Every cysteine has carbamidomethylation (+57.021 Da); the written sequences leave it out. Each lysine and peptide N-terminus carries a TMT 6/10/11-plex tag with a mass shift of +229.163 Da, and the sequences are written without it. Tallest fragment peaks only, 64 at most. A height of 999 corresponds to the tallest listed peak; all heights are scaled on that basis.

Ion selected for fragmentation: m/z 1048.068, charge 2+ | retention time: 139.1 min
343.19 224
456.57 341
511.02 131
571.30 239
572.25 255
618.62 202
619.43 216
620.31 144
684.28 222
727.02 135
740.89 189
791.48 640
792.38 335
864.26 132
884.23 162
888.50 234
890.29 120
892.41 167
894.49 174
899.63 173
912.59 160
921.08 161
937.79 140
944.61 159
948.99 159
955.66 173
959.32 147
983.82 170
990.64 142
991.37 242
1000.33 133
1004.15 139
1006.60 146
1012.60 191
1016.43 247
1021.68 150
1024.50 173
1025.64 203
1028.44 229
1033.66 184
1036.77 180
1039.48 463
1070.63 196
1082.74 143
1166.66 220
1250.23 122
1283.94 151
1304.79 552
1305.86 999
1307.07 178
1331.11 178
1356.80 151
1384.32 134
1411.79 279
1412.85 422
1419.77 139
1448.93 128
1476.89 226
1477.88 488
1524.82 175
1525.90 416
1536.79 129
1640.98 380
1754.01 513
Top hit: ILYGDSFSAVEIPEAVR (0.99)
Formula: C93[13C]4H152N21[15N]O29
Calculated mass: 2094.1200 Da
Bond coverage: 10 of 16
From protein: Beta-alanine synthase (PAPYR_7641, A0ABQ8UCJ0)
Residues: 30-46
Protein's organism: Paratrimastix pyriformis
Measured neutral mass: 2094.121 Da
Residues whose order the peaks leave open: S6-F7, V10-E11, P13-R17
Ions assigned: y5 at 571.30; y6 at 684.28; y8 at 912.59; y9 at 983.82; y10 at 1070.63; y12 at 1304.79; y13 at 1419.77; y14 at 1476.89; b1 at 343.19; b2 at 456.57; b3 at 619.43; b5 at 791.48; b7 at 1025.64; b11 at 1411.79; b12 at 1524.82; y8-H2O at 894.49; parent-H2O(2+) at 1039.48; b5 M+1 at 792.38

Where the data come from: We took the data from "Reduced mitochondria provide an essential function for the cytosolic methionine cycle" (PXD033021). Taxonomy: Paratrimastix pyriformis. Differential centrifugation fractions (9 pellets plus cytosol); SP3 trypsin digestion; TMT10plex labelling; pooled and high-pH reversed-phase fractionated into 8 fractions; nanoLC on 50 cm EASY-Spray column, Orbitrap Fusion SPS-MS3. Sample conditions: material: cells; tmt channels: differential centrifugation subcellular fractions (LOPIT). Digest: trypsin. The measurements used Orbitrap Fusion as the mass spectrometer and CID for fragmentation. MS2 resolution: low (0.5 m/z tolerance).